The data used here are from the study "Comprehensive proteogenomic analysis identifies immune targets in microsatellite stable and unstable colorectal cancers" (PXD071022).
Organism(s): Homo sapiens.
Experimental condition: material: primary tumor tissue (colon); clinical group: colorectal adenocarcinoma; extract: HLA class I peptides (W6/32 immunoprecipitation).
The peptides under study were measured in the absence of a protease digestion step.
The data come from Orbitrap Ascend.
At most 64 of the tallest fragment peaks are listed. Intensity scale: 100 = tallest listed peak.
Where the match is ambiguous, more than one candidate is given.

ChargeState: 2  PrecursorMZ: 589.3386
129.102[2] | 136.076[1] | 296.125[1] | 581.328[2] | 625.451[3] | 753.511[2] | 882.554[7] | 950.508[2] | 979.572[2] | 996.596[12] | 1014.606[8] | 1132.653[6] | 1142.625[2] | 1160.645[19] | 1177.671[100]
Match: VKRLKQENY
Probability: 99%
Alternatives: none
Formula: C52H88N16O15; Monoisotopic mass: 1176.6615 Da; Mass error: +1.0 ppm; Matched intensity: 76%; Backbone bonds with an ion: 5 of 8; Protein's organism: Homo sapiens; Observed mass: 1176.663 Da
Peaks accounted for: Y immonium (136.076) | y_2 (296.125) | b_5 (625.451) | b_6 (753.511) | b_7 (882.554) | y_7 (950.508) | b_8-NH3 (979.572) | b_8 (996.596) | precursor (1177.671)